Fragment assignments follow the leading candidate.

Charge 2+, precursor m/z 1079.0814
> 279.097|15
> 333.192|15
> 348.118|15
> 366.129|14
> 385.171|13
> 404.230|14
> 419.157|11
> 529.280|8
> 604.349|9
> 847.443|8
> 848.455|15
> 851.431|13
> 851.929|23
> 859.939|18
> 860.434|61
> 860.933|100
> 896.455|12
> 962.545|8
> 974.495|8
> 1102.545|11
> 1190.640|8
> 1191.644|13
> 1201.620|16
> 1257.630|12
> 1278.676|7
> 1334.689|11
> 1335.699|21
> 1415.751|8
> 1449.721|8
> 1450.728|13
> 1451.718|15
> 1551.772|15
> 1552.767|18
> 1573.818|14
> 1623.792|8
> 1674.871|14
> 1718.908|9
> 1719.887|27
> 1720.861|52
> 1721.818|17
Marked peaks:
ion	m/z
y5	529.280
y10	974.495
y11 +Q	1102.545
y12 +V	1201.620
y14 +TL	1415.751
y16 +GT	1573.818
y17 +T	1674.871
Hits:
#1 GVAAALTGTTLVQLTSGSPADAR | probable, 90%
PTMs: none
Monoisotopic mass: 2156.1437 Da
Mass error: +2.1 ppm
Matched intensity: 11%
Bonds covered: 7 of 22
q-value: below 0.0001
Protein's organism: Myxococcus xanthus
Measured neutral mass: 2156.148 Da
Residues whose order the peaks leave open: G1-L6, G8-T9, T10-L11, L14-S18, P19-R23
Probable second peptide in the scan: YDSAPATDGSGTALGWTVAWK/2 at m/z 1077.51, with b2 279.097, y2 333.192, b3 366.129, y3 404.230, y5 604.349, y7 847.443

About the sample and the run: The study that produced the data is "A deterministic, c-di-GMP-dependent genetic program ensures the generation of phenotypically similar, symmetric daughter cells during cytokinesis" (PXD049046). This sample is of Myxococcus xanthus origin. Recorded for this sample: material: cells; treatment: biotin 100 µM and cephalexin 35 µg/ml; time: 4 h; medium: 1% CTT liquid medium; extract: streptavidin enrichment of biotinylated proteins, on-bead tryptic digest. Digestion enzyme: trypsin. Fragmentation was carried out by HCD, with Orbitrap Exploris 480 as the instrument.